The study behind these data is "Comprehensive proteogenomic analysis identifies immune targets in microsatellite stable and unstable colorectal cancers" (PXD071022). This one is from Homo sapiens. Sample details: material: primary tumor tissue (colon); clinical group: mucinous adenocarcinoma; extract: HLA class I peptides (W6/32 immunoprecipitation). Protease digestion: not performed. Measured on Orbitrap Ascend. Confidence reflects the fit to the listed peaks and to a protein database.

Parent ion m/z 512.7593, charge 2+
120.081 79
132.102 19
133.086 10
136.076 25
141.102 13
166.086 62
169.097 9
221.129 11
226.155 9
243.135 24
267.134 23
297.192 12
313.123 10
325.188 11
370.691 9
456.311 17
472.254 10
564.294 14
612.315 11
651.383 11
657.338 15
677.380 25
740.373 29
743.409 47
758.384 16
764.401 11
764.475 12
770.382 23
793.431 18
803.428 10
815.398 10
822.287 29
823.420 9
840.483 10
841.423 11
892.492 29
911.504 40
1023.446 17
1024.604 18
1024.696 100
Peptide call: APGVFGQTTF
How sure: 0.99
Elemental formula: C48H69N11O14
Calculated mass: 1023.5025 Da
Bonds covered: 6 of 9
Taxon: Homo sapiens
Measured neutral mass: 1023.504 Da
Residues whose order the peaks leave open: A1-P2, G3-V4, G6-Q7
Fragment matches:
120.081 79 imm. F
132.102 19 unassigned
133.086 10 unassigned
136.076 25 unassigned
141.102 13 a2
166.086 62 y1
169.097 9 b2
221.129 11 unassigned
226.155 9 unassigned
243.135 24 unassigned
267.134 23 y2
297.192 12 a4
313.123 10 unassigned
325.188 11 b4
370.691 9 unassigned
456.311 17 unassigned
472.254 10 b5
564.294 14 unassigned
612.315 11 unassigned
651.383 11 unassigned
657.338 15 b7
677.380 25 unassigned
740.373 29 b8-H2O
743.409 47 unassigned
758.384 16 b8
764.401 11 unassigned
764.475 12 unassigned
770.382 23 unassigned
793.431 18 unassigned
803.428 10 unassigned
815.398 10 unassigned
822.287 29 unassigned
823.420 9 unassigned
840.483 10 unassigned
841.423 11 b9-H2O
892.492 29 unassigned
911.504 40 unassigned
1023.446 17 unassigned
1024.604 18 unassigned
1024.696 100 unassigned